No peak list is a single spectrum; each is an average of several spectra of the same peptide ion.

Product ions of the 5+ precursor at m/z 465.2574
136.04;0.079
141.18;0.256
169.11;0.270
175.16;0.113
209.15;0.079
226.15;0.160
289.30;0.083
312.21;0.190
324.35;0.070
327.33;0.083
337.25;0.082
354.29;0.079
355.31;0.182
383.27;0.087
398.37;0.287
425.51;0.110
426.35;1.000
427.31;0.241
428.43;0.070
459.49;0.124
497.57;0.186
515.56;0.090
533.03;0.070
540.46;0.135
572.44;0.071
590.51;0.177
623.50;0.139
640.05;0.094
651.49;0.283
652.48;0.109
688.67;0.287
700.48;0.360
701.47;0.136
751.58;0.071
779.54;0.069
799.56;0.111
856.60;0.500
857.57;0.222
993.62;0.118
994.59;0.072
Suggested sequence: RVVAPQQPAPVDAHGVGAFHIR
Confidence: high, 99%
Modified residues: none | Elemental formula: C104H164N34O27 | Residues whose order the peaks leave open: R1-V3, P5-Q6, P8-A9, G17-I21
What each peak is:
175.16	y1
327.33	a3
337.25	b3-H2O
355.31	b3
398.37	a4
426.35	b4
427.31	b4 M+1
459.49	y13^3+
497.57	y9^2+
515.56	y15^3+
533.03	y10^2+
590.51	y11^2+
623.50	a6
640.05	y12^2+
651.49	b6
652.48	b6 M+1
688.67	y13^2+
700.48	y6
701.47	y6 M+1
751.58	a7
779.54	b7
799.56	y7
856.60	y8
857.57	y8 M+1
993.62	y9
994.59	y9 M+1

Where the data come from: Species of origin: Zea mays. The experiment used HCD for fragmentation. Fragment tolerance: 0.5 m/z.